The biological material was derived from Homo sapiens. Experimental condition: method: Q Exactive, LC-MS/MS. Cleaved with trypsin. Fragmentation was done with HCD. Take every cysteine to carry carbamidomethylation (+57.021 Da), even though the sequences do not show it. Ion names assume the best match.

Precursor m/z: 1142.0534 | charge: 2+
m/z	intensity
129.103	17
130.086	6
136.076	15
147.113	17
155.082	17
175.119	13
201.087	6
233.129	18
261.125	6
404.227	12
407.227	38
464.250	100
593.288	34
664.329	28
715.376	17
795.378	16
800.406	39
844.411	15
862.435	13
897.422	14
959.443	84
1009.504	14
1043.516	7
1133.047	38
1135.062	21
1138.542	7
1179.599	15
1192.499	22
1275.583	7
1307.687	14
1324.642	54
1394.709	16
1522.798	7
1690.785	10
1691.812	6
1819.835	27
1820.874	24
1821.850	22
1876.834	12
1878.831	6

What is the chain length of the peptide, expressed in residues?
21 residues long.

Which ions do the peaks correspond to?
147.113 = y1 +K | 407.227 = y3 +PY | 464.250 = y4 +G | 593.288 = y5 +E | 664.329 = y6 +A | 795.378 = y7 +M | 1009.504 = y9 +LT | 1138.542 = y10 +E | 1324.642 = y12 +SV | 715.376 = b7 | 844.411 = b8 +E | 959.443 = b9 +N(deam) | 1690.785 = b16 | 1819.835 = b17 +E | 1876.834 = b18 +G | 129.103 = y1-H2O | 130.086 = y1-NH3 | 1821.850 = y16-H2O | 1878.831 = y17-H2O | 1133.047 = precursor-H2O 2+ | 155.082 = internal GP | 201.087 = internal AE | 233.129 = internal PY-CO | 261.125 = internal PY | 136.076 = imm(Y)

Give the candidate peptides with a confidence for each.
- LSVSGRDEN(deam)SVELTMAEGPYK (confidence 90%)

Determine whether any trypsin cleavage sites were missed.
The peptide has 1, after R6.